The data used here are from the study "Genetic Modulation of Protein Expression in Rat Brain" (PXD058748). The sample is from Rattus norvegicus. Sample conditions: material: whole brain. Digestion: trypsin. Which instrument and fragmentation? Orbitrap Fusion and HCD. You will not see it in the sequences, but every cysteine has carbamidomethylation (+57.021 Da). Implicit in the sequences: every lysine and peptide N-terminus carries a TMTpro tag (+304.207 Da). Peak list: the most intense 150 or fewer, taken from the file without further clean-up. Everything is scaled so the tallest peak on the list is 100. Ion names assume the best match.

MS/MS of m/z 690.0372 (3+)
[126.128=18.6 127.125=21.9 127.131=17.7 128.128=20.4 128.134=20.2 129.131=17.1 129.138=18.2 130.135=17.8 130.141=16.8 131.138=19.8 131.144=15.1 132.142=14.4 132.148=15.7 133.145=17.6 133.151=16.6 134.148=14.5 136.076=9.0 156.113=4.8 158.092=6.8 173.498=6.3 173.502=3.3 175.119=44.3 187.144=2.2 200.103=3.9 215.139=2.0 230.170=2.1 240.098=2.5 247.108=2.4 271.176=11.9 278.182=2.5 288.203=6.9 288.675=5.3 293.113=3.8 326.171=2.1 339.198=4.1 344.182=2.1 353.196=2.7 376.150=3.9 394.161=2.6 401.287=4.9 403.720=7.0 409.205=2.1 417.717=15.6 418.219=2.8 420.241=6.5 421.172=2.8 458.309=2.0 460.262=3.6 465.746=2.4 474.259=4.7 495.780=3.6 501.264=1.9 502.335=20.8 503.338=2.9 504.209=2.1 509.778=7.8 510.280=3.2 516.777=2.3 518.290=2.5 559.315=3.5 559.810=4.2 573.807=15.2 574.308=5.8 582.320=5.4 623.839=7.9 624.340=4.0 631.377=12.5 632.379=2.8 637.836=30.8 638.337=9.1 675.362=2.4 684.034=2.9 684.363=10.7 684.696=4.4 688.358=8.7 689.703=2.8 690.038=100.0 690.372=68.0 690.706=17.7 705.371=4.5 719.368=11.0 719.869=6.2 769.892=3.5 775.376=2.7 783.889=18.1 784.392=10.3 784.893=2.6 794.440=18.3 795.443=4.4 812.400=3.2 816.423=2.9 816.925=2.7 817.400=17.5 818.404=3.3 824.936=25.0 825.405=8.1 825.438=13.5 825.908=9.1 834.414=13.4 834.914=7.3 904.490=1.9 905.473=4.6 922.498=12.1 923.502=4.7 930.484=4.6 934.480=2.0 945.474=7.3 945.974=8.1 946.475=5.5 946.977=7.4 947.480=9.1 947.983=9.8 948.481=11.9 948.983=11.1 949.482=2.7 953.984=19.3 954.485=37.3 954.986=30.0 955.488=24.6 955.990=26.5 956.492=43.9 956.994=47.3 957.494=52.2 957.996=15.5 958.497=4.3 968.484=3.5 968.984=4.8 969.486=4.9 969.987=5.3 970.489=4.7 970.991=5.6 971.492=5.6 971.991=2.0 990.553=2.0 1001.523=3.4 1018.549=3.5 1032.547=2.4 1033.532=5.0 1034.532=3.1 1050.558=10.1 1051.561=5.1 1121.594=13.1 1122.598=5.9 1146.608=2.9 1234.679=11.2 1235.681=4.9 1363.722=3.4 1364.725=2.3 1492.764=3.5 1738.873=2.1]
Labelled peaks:
| m/z | ion |
|---|---|
| 690.038 | precursor 3+ |
| 690.372 | precursor 3+ iso1 |
| 175.119 | y1 |
| 637.836 | b8 2+ |
| 824.936 | y13 2+ |
| 127.125 | tag reporter |
| 502.335 | y4 |
| 128.128 | tag reporter |
| 128.134 | tag reporter |
| 131.138 | tag reporter |
| 126.128 | tag reporter |
| 794.440 | y6 |
| 129.138 | tag reporter |
| 783.889 | b10 2+ |
| 130.135 | tag reporter |
| 690.706 | precursor 3+ iso2 |
| 127.131 | tag reporter |
| 133.145 | tag reporter |
| 817.400 | b4-NH3 |
| 129.131 | tag reporter |
| 130.141 | tag reporter |
| 133.151 | tag reporter |
| 132.148 | tag reporter |
| 417.717 | b4 2+ |
| 573.807 | b7 2+ |
| 131.144 | tag reporter |
| 134.148 | tag reporter |
| 132.142 | tag reporter |
| 825.438 | y13 2+ iso1 |
| 1121.594 | y9 |
| 631.377 | y5 |
| 922.498 | y7 |
| 271.176 | y2-NH3 |
| 1234.679 | y10 |
| 719.368 | b9 2+ |
| 684.363 | precursor-NH3 3+ |
| 784.392 | b10 2+ iso1 |
| 1050.558 | y8 |
| 638.337 | b8 2+ iso1 |
| 825.908 | b11-H2O 2+ iso1 |
| 136.076 | imm Y |
| 688.358 | b3-NH3 |
| 825.405 | b11-H2O 2+ |
| 509.778 | b6 2+ |
| 288.203 | y2 |
| 158.092 | y1-NH3 |
| 420.241 | b1 |
| 719.869 | b9 2+ iso1 |
| 1122.598 | y9 iso1 |
| 574.308 | b7 2+ iso1 |
| 288.675 | b2 2+ |
| 1051.561 | y8 iso1 |
| 1033.532 | y8-NH3 |
| 401.287 | y3 |
| 1235.681 | y10 iso1 |
| 474.259 | b5 2+ |
| 923.502 | y7 iso1 |
| 930.484 | b5-NH3 |
| 905.473 | y7-NH3 |
| 795.443 | y6 iso1 |
| 684.696 | precursor-NH3 3+ iso1 |
| 376.150 | int(YET-H2O) |
| 200.103 | int(AQ) |
| 293.113 | int(YE) |
| 559.315 | b2-NH3 |
| 1018.549 | b6 |
| 1492.764 | y12 |
| 1363.722 | y11 |
| 1001.523 | b6-NH3 |
| 818.404 | b4-NH3 iso1 |
| 510.280 | b6 2+ iso1 |
| 1034.532 | y8-NH3 iso1 |
| 1146.608 | b7 |
| 684.034 | precursor-H2O 3+ |
| 503.338 | y4 iso1 |
| 816.423 | b4-H2O |
| 418.219 | b4 2+ iso1 |
| 421.172 | int(QYE) |
| 632.379 | y5 iso1 |
| 353.196 | b3 2+ |
| 775.376 | b10-NH3 2+ |
| 394.161 | int(YET) |
| 784.893 | b10 2+ iso2 |
| 1032.547 | y8-H2O |
| 465.746 | b5-NH3 2+ |
| 1364.725 | y11 iso1 |
| 516.777 | y8-H2O 2+ |
| 187.144 | int(TI-CO) |
| 344.182 | int(ETI) |
| 409.205 | b4-NH3 2+ |
| 326.171 | int(ETI-H2O) |
| 990.553 | a6 |
| 215.139 | int(TI) |
| 501.264 | b6-NH3 2+ |
| 904.490 | y7-H2O |
Sequences that fit: {"DREELAQQYETILR": "very high"}
Mods: only the fixed ones
Formula: C83[13C]7H147N23[15N]2O30